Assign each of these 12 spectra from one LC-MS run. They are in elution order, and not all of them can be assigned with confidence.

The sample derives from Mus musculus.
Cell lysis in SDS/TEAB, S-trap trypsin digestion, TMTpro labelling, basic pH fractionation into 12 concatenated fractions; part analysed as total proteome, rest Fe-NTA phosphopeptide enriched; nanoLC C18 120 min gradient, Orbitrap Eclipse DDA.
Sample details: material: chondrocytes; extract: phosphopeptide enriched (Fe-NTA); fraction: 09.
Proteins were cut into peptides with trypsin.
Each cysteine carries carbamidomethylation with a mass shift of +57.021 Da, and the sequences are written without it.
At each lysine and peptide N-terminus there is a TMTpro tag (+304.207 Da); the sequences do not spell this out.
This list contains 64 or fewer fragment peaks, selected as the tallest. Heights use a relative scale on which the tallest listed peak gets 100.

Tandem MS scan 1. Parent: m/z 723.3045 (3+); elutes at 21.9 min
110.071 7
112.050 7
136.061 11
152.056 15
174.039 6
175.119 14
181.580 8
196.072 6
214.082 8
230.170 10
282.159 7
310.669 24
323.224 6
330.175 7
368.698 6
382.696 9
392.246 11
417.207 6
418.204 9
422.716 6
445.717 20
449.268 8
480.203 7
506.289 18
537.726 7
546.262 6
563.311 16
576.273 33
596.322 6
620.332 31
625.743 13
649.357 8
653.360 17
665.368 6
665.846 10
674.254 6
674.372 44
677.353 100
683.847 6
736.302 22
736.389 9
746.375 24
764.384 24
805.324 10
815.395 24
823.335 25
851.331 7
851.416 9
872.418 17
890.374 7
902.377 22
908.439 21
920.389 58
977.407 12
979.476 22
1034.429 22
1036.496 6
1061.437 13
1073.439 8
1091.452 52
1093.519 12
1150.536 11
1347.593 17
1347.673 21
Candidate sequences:
1. SGGGGGSSGAGGGPSCGTS[+79.9663]SSR (0.40)
2. SGGGGGSSGAGGGPSCGTSSS[+79.9663]R (0.35)
3. SGGGGGSSGAGGGPSCGTSS[+79.9663]SR (0.25)
Positional isomers that this scan does not fully resolve.
From protein: Signal peptidase complex subunit 2 (Spcs2, Q9CYN2); Residues: 11-32
Labelled peaks (top candidate): 175.12: y1; 674.25: y6; 392.25: b1; 449.27: b2; 506.29: b3; 563.31: b4; 620.33: b5; 677.35: b6; 764.38: b7; 851.42: b8; 908.44: b9; 979.48: b10; 1036.50: b11; 1093.52: b12; 1150.54: b13; 418.20: y4-H3PO4; 576.27: y6-H3PO4; 736.30: y7-H3PO4; 823.34: y8-H3PO4; 920.39: y9-H3PO4; 977.41: y10-H3PO4; 1034.43: y11-H3PO4; 1091.45: y12-H3PO4; 746.38: b7-H2O; 649.36: a6; 736.39: a7

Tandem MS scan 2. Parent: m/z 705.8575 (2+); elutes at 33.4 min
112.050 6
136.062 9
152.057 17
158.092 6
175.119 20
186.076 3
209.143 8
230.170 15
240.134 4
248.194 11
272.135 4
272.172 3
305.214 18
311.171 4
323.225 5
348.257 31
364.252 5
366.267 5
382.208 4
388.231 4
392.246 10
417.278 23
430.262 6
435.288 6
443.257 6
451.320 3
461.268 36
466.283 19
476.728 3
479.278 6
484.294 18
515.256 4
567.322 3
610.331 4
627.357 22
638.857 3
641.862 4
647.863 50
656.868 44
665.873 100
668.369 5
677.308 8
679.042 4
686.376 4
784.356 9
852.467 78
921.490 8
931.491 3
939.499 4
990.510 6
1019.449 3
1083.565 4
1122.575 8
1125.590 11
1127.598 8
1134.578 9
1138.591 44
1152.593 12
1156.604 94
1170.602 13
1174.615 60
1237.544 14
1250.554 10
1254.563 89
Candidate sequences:
1. SS[+79.9663]PQPAAAAAR (0.98)
Molecular formula: C50[13C]7H97N16[15N]2O21P; From protein: RIKEN cDNA B630019K06 gene (B630019K06Rik, Q7TNS5); Residues: 41-51
Labelled peaks: 175.12: y1; 388.23: y4; 627.36: y7; 852.47: y9; 392.25: b1; 784.36: b4; 158.09: y1-NH3; 610.33: y7-NH3; 921.49: y10-H3PO4; 461.27: b2-H3PO4; 686.38: b4-H3PO4; 364.25: a1; 656.87: parent-H3PO4 2+; 240.13: int(PAA); 311.17: int(PAAA); 382.21: int(PAAAA); 305.21: tag ion

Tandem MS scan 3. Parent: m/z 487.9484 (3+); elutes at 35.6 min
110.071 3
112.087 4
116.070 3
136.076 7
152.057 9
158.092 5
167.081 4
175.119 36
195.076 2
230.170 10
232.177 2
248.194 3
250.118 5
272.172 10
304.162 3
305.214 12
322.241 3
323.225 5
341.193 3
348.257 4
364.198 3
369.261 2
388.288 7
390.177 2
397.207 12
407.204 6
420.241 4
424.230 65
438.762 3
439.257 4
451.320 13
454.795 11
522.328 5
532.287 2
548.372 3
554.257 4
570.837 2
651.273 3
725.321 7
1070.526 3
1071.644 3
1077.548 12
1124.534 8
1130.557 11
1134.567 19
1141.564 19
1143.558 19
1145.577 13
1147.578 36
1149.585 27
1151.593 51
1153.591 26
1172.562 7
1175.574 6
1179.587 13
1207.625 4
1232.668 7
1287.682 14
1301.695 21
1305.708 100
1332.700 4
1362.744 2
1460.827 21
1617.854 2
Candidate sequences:
1. KGNYSER (0.90)
Molecular formula: C51[13C]14H106N14[15N]4O19
Labelled peaks: 175.12: y1; 304.16: y2; 554.26: y4; 725.32: y6; 369.26: b1 2+; 454.80: b3 2+; 1071.64: b4; 158.09: y1-NH3; 651.27: y5-NH3; 570.84: b5-H2O 2+; 112.09: imm R-NH3; 136.08: imm Y; 305.21: tag ion

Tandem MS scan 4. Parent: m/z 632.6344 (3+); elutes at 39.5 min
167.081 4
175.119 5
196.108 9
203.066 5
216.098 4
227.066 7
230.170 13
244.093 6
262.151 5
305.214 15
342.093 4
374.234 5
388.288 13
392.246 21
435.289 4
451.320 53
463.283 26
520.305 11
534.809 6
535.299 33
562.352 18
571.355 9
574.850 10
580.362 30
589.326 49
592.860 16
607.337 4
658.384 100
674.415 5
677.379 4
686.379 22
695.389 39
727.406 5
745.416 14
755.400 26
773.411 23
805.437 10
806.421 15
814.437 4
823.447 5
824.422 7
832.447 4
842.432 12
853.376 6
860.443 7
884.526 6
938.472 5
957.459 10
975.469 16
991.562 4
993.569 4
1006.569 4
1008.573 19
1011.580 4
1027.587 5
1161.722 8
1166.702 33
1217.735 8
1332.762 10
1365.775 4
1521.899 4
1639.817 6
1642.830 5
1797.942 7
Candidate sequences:
1. SAGS[+79.9663]PSSDQDEK (0.75)
2. SAGSPS[+79.9663]SDQDEK (0.20)
Positional isomers that this scan does not fully resolve.
From protein: Protein PRRC2C (Prrc2c, Q3TLH4); Residues: 186-197
Labelled peaks (top candidate): 451.32: y1; 580.36: y2; 695.39: y3; 823.45: y4; 938.47: y5; 392.25: b1; 463.28: b2; 520.31: b3; 562.35: y2-H2O; 677.38: y3-H2O; 805.44: y4-H2O; 806.42: y4-NH3; 589.33: b4-H3PO4; 686.38: b5-H3PO4; 773.41: b6-H3PO4; 853.38: b6-H2O; 860.44: b7-H3PO4; 975.47: b8-H3PO4; 435.29: a2; 203.07: int(SD); 216.10: int(DQ-CO); 244.09: int(DQ); 305.21: tag ion

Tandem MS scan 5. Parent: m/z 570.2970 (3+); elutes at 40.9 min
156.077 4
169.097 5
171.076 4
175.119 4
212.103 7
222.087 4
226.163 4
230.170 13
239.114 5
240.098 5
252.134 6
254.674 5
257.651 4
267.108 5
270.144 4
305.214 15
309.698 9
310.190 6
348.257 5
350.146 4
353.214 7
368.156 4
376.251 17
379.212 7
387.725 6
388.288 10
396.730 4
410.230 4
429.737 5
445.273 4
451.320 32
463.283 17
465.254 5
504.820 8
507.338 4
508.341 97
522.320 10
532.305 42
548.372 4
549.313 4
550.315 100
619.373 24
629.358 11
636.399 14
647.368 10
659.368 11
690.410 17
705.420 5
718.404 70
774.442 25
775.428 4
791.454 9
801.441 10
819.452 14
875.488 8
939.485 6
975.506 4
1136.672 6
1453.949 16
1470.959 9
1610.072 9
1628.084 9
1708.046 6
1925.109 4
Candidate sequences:
1. ASSPATSS[+79.9663]QGK (0.95)
2. ASSPATS[+79.9663]SQGK (0.05)
Positional isomers that this scan does not fully resolve.
Molecular formula: C56[13C]14H120N15[15N]4O27P; From protein: Ribosome-binding protein 1 (Rrbp1, Q99PL5); Residues: 189-199
Labelled peaks (top candidate): 451.32: y1; 226.16: y1 2+; 508.34: y2; 254.67: y2 2+; 636.40: y3; 376.25: b1; 463.28: b2; 550.32: b3; 647.37: b4; 718.40: b5; 819.45: b6; 619.37: y3-NH3; 310.19: y3-NH3 2+; 705.42: y4-H3PO4; 353.21: y4-H3PO4 2+; 396.73: y5-H3PO4 2+; 445.27: b2-H2O; 532.31: b3-H2O; 629.36: b4-H2O; 801.44: b6-H2O; 975.51: b8-H3PO4; 348.26: a1; 522.32: a3; 690.41: a5; 791.45: a6; 169.10: int(PA); 252.13: int(PAT-H2O); 270.14: int(PAT); 305.21: tag ion

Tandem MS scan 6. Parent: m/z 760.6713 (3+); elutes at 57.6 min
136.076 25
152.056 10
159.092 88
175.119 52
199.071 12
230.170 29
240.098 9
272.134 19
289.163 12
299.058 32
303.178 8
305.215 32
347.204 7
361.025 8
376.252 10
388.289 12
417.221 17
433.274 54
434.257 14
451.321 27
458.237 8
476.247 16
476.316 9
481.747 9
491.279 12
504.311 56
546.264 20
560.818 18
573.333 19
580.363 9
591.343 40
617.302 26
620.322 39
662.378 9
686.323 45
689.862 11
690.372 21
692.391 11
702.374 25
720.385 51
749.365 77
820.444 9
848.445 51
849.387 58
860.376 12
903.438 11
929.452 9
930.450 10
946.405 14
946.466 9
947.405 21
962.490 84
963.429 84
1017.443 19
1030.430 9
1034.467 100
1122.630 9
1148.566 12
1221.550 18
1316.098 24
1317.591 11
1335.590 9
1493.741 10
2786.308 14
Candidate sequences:
1. QASEQNWANYS[+79.9663]AEQNR (0.99)
Molecular formula: C86[13C]7H140N27[15N]2O36P; From protein: Gap junction alpha-1 protein (Gja1, P23242); Residues: 304-319
Labelled peaks: 175.12: y1; 289.16: y2; 417.22: y3; 546.26: y4; 617.30: y5; 433.27: b1; 504.31: b2; 591.34: b3; 720.39: b4; 848.45: b5; 962.49: b6; 1148.57: b7; 272.13: y2-NH3; 686.32: y6-H3PO4; 849.39: y7-H3PO4; 963.43: y8-H3PO4; 1034.47: y9-H3PO4; 573.33: b3-H2O; 702.37: b4-H2O; 476.32: a2; 692.39: a4; 820.44: a5; 136.08: imm Y; 159.09: imm W; 305.22: tag ion

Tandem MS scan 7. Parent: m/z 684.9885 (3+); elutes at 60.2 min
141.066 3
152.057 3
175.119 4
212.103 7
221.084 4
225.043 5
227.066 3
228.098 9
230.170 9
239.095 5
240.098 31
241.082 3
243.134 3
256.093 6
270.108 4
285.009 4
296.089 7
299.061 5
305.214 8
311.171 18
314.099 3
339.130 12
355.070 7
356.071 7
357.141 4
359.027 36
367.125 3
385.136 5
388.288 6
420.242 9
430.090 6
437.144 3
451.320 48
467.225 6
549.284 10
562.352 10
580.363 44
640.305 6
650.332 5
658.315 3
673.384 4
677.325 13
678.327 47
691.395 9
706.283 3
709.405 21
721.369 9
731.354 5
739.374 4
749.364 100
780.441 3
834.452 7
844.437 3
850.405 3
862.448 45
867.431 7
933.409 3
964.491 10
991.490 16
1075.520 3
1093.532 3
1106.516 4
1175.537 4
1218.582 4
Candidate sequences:
1. DEEALEDS[+79.9663]AEEK (0.99)
Molecular formula: C70[13C]14H136N15[15N]4O37P; From protein: Caveolae-associated protein 2 (Cavin2, Q63918); Residues: 211-222
Labelled peaks: 451.32: y1; 580.36: y2; 709.41: y3; 780.44: y4; 420.24: b1; 549.28: b2; 678.33: b3; 749.36: b4; 862.45: b5; 991.49: b6; 1106.52: b7; 562.35: y2-H2O; 691.40: y3-H2O; 964.49: y6-H3PO4; 1093.53: y7-H3PO4; 731.35: b4-H2O; 844.44: b5-H2O; 1175.54: b8-H3PO4; 650.33: a3; 721.37: a4; 834.45: a5; 243.13: int(LE); 305.21: tag ion

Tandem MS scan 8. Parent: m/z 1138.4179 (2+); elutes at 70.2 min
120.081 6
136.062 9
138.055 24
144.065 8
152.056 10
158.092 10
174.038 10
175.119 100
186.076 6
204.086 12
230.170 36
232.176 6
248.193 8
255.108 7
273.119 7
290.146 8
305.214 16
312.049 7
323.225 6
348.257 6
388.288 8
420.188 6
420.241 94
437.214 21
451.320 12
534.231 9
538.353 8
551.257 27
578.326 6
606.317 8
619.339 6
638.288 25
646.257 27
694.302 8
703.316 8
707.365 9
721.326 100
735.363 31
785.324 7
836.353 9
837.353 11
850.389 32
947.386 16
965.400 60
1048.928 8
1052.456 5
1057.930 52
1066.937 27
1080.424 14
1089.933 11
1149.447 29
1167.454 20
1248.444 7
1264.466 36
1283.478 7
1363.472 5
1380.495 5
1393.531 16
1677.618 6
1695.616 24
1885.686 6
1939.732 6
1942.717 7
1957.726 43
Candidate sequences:
1. DWEDDS[+79.9663]DEDM[+15.9949]SNFDR (0.99)
Molecular formula: C83[13C]7H128N21[15N]2O42PS; From protein: Prostaglandin E synthase 3 (Ptges3, Q9R0Q7); Residues: 108-122
Labelled peaks: 175.12: y1; 290.15: y2; 437.21: y3; 551.26: y4; 638.29: y5; 785.32: y6; 420.24: b1; 606.32: b2; 735.36: b3; 850.39: b4; 158.09: y1-NH3; 273.12: y2-NH3; 420.19: y3-NH3; 534.23: y4-NH3; 721.33: y6-CH4SO; 836.35: y7-CH4SO; 965.40: y8-CH4SO; 1080.42: y9-CH4SO; 1393.53: b9-H3PO4; 578.33: a2; 707.37: a3; 120.08: imm F; 305.21: tag ion

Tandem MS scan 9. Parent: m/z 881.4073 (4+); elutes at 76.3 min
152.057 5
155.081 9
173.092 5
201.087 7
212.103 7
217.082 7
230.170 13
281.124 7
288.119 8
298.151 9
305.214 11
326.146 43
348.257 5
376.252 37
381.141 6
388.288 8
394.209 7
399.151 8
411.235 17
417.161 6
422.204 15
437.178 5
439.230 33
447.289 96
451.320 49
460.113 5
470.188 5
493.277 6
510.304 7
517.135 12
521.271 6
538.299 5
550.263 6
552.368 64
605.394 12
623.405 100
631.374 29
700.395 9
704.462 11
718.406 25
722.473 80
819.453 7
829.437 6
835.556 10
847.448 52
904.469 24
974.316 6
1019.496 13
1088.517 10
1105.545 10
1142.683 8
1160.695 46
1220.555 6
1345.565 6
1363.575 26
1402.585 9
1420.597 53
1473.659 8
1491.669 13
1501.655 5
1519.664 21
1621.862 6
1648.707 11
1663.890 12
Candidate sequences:
1. AAPSSEGDS[+79.9663]CDGVEATDAEEPGGNIVATK (0.99)
Molecular formula: C129[13C]14H231N34[15N]4O60PS; From protein: Homeobox protein cut-like 1 (Cux1, P53564); Residues: 1324-1352
Labelled peaks: 451.32: y1; 552.37: y2; 623.41: y3; 722.47: y4; 835.56: y5; 1160.70: y9; 376.25: b1; 447.29: b2; 631.37: b4; 718.41: b5; 847.45: b6; 904.47: b7; 1019.50: b8; 605.39: y3-H2O; 704.46: y4-H2O; 1142.68: y9-H2O; 700.40: b5-H2O; 829.44: b6-H2O; 1088.52: b9-H3PO4; 1363.58: b11-H3PO4; 1420.60: b12-H3PO4; 1519.66: b13-H3PO4; 1648.71: b14-H3PO4; 348.26: a1; 819.45: a6; 155.08: int(PG); 173.09: int(AT); 201.09: int(EA); 212.10: int(PGG); 217.08: int(SE); 288.12: int(ATD); 326.15: int(PGGN); 417.16: int(EATD); 439.23: int(PGGNI); 538.30: int(PGGNIV); 305.21: tag ion

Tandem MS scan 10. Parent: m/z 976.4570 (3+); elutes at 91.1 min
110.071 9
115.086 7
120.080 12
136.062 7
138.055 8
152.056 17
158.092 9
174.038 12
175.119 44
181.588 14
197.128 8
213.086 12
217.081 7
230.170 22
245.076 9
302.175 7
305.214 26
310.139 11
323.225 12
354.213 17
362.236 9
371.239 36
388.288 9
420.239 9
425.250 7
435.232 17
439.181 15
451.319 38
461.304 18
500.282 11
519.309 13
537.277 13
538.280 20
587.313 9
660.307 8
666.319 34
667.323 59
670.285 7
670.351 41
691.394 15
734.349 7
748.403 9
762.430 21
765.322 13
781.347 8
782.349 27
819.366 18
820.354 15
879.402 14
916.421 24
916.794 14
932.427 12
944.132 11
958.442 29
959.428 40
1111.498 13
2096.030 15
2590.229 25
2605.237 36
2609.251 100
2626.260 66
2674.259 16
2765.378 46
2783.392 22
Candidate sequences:
1. GVTEAIQNFSFRS[+79.9663]QEDM[+15.9949]SEPVR (0.65)
2. GVTEAIQNFS[+79.9663]FRSQEDM[+15.9949]SEPVR (0.25)
Positional isomers that this scan does not fully resolve.
From protein: CLIP-associating protein 2 (Clasp2, Q8BRT1); Residues: 935-956
Labelled peaks (top candidate): 175.12: y1; 371.24: y3; 500.28: y4; 587.31: y5; 734.35: y6; 362.24: b1; 461.30: b2; 691.39: b4; 762.43: b5; 158.09: y1-NH3; 354.21: y3-NH3; 670.35: y6-CH4SO; 2096.03: b16-H3PO4; 120.08: imm F; 305.21: tag ion

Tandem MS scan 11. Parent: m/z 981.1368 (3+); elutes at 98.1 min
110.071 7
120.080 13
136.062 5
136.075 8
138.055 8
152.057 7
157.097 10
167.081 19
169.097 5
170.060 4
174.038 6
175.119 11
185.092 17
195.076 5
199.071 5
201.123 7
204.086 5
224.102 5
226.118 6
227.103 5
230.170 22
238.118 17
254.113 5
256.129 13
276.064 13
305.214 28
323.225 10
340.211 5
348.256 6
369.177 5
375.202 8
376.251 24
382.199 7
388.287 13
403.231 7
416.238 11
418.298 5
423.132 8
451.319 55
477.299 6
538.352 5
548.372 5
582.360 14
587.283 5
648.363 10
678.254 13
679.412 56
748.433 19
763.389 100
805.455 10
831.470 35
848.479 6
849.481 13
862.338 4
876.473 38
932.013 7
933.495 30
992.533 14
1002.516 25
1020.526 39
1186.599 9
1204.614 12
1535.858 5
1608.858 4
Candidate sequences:
1. ATGNDIGSPSPSAFCDLTS[+79.9663]PMK (0.98)
Molecular formula: C110[13C]14H200N27[15N]4O44PS2; From protein: Ubiquitin carboxyl-terminal hydrolase 36 (Usp36, B1AQJ2); Residues: 698-719
Labelled peaks: 451.32: y1; 582.36: y2; 679.41: y3; 340.21: y3 2+; 376.25: b1; 477.30: b2; 648.36: b4; 763.39: b5; 876.47: b6; 933.50: b7; 1020.53: b8; 1204.61: b10; 748.43: y4-H3PO4; 849.48: y5-H3PO4; 1002.52: b8-H2O; 1186.60: b10-H2O; 348.26: a1; 848.48: a6; 992.53: a8; 157.10: int(SP-CO); 167.08: int(SP-H2O); 185.09: int(SP); 238.12: int(PSA-H2O); 256.13: int(PSA); 276.06: int(CD); 369.18: int(SPSP); 423.13: int(FCD); 587.28: int(PSPSAF); 678.25: int(PSAFCD); 120.08: imm F; 305.21: tag ion

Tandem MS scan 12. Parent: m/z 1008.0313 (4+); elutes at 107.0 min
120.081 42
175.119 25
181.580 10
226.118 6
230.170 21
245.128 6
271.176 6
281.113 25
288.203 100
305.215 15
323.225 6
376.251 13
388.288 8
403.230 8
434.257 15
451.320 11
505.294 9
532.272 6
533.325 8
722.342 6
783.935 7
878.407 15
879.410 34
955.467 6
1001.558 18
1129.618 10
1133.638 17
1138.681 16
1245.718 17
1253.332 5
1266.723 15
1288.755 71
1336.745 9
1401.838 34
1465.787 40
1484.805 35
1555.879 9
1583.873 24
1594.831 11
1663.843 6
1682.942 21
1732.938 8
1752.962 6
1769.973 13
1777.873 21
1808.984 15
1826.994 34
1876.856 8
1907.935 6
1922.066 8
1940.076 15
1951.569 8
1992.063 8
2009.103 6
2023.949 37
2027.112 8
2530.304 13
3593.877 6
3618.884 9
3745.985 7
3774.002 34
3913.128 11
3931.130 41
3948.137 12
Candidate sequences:
1. EVS[+79.9663]SRPSTPGLSVVSGISATSEDIPNKIEDLR (0.35)
2. EVSS[+79.9663]RPSTPGLSVVSGISATSEDIPNKIEDLR (0.25)
3. EVSSRPST[+79.9663]PGLSVVSGISATSEDIPNKIEDLR (0.15)
4. EVSSRPS[+79.9663]TPGLSVVSGISATSEDIPNKIEDLR (0.10)
Positional isomers that this scan does not fully resolve.
From protein: GTPase-activating protein and VPS9 domain-containing protein 1 (Gapvd1, Q6PAR5); Residues: 755-786
Labelled peaks (top candidate): 175.12: y1; 288.20: y2; 403.23: y3; 532.27: y4; 1288.76: y8; 1401.84: y9; 1732.94: y12; 1992.06: y15; 434.26: b1; 533.33: b2; 271.18: y2-NH3; 1484.81: b12-H3PO4; 1583.87: b13-H3PO4; 1663.84: b13-H2O; 1682.94: b14-H3PO4; 1769.97: b15-H3PO4; 1826.99: b16-H3PO4; 1907.94: b16-NH3; 1940.08: b17-H3PO4; 2027.11: b18-H3PO4; 2530.30: b23-H3PO4; 1001.56: int(PNKIED); 305.22: tag ion